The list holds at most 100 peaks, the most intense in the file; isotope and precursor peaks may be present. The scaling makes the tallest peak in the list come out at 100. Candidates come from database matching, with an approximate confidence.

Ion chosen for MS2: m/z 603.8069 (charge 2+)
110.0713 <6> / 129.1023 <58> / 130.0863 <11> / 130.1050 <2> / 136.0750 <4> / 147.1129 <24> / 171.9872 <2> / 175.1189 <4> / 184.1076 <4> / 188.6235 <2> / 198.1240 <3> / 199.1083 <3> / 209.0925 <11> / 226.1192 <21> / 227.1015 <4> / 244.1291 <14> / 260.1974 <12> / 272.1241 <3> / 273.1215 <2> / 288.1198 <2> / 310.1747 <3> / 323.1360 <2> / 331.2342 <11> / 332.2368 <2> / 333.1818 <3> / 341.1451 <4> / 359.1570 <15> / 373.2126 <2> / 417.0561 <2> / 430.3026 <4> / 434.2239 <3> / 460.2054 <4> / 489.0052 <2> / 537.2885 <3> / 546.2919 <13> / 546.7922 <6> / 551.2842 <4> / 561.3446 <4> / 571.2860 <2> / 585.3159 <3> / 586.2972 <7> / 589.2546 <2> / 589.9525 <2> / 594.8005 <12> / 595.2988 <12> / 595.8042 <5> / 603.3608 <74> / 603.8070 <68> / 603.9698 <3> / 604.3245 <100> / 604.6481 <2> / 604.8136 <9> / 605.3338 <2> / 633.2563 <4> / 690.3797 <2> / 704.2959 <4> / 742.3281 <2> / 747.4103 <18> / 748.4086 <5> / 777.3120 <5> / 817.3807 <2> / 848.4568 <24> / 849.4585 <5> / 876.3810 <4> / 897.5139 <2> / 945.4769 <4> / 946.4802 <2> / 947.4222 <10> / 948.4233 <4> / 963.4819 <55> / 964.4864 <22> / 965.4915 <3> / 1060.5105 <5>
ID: DKDTGEMVALK
Assignment confidence: secure
Mods: none | Theoretical neutral mass: 1205.5962 Da | Error: +2.5 ppm | Matched intensity: 63% | Cleavages seen: 10 of 10 | From protein: Cyclin-dependent kinase 13 (Cdk13, Q69ZA1)
Identified fragments:
ion	m/z
y1	147.1129
y2	260.1974
y3	331.2342
y4	430.3026
y5	561.3446
y6	690.3797
y7	747.4103
y8	848.4568
y9	963.4819
y10^2	546.2919
b2	244.1291
b3	359.1570
b4	460.2054
b7	777.3120
b8	876.3810
b9	947.4222
b10	1060.5105
y1-H2O	129.1023
y1-NH3	130.0863
y9-H2O	945.4769
y10-H2O^2	537.2885
b2-H2O	226.1192
b2-NH3	227.1015
b3-H2O	341.1451
precursor-H2O^2	594.8005
precursor^2	603.8070
int. TGE	288.1198
y1-H2O 13C	130.1050
y3 13C	332.2368
y10^2 13C	546.7922
precursor-H2O^2 13C	595.2988
precursor-H2O^2 13C2	595.8042
y7 13C	748.4086
y8 13C	849.4585
y9-H2O 13C	946.4802
b9 13C	948.4233
y9 13C	964.4864
y9 13C2	965.4915

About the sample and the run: The sample derives from Mus musculus. Conditions of this sample: material: primary myoblasts; genotype: floxed control (Tnf flox); time: 2 days differentiation; extract: nuclear protein fraction. The enzyme used for digestion was trypsin. Spectra from Orbitrap Exploris 480, fragmentation method HCD.